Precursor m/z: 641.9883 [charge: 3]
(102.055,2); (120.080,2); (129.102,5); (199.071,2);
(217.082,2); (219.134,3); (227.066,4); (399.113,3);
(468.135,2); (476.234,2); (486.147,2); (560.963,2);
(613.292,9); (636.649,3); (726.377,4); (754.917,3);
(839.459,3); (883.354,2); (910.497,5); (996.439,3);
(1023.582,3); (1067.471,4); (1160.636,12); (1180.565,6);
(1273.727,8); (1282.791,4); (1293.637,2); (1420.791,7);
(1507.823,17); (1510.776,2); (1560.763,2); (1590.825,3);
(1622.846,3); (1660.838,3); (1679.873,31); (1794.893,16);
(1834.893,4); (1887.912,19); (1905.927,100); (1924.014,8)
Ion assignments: 476.234: y4+, 613.292: y5+ +H, 726.377: y6+ +I, 839.459: y7+ +I, 910.497: y8+ +A, 1023.582: y9+ +L, 1160.636: y10+ +H, 1273.727: y11+ +L, 1420.791: y12+ +F, 1507.823: y13+ +S, 1622.846: y14+ +D, 1679.873: y15+ +G, 1794.893: y16+ +D, 1834.893: b16+, 227.066: b2-H2O+, 399.113: b4-H2O+, 486.147: b5-H2O+, 883.354: b8-H2O+, 996.439: b9-H2O+, 1067.471: b10-H2O+, 1180.565: b11-H2O+, 1293.637: b12-H2O+, 102.055: a1+, 217.082: a2+, 120.080: Imm-F
Call: EDGDSFLHLAIIHEEKA (confidence 99%)
Mods: none
Share of listed intensity explained: 49%
Backbone bonds with an ion: 14 of 16
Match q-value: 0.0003
From protein: NF-kappa-B inhibitor alpha (NFKBIA, Q8WNW7)
Protein positions: 72-88
Organism: Bos taurus
Precursor neutral mass: 1922.943 Da
Stretches of unproven order: E14-K16

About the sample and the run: The sample derives from Bos taurus. No protease digestion was performed before the peptides were measured.